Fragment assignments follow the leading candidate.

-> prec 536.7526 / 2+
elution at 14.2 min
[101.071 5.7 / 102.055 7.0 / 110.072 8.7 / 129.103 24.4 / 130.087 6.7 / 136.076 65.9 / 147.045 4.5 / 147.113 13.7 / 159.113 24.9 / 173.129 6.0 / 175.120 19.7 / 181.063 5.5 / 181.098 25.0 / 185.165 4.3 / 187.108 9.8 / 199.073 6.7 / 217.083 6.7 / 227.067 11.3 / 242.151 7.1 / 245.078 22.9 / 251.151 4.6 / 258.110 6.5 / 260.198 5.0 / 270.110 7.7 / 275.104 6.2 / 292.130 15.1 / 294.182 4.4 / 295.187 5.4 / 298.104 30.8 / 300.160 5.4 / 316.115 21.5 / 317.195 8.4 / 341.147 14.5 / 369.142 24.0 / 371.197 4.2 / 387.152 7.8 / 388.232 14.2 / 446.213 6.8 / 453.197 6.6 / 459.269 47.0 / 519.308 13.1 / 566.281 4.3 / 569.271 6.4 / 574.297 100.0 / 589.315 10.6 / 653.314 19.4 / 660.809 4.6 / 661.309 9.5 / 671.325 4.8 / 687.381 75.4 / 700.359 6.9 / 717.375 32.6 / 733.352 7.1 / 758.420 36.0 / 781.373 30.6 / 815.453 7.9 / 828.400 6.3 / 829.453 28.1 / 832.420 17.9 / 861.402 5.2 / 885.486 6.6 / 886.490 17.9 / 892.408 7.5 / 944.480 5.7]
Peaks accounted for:
imm Q	101.071
imm Y	136.076
y1	175.120
b2-NH3	275.104
b2	292.130
y7-H2O++	446.213
y3	453.197
y4	566.281
y5-CH4SO	589.315
y5	653.314
y6-CH4SO	717.375
y6	781.373
y7-NH3	892.408
Best hit: YQQSIMM(ox)R, probability 0.50; alternatively YQQSIM(ox)MR, probability 0.45
Protein match: Uncharacterized protein (DVU_1005, Q72DC4)
Position in protein: 312-319
Species: Nitratidesulfovibrio vulgaris

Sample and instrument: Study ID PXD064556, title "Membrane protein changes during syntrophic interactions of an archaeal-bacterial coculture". The study's record names Nitratidesulfovibrio vulgaris str. Hildenborough and Methanococcus maripaludis S2. The sample: material: whole cells; medium: CCMA medium, anaerobic, 37 °C; time: stationary phase. The digesting enzyme was trypsin. Instrument and fragmentation method: Orbitrap Exploris 480, HCD.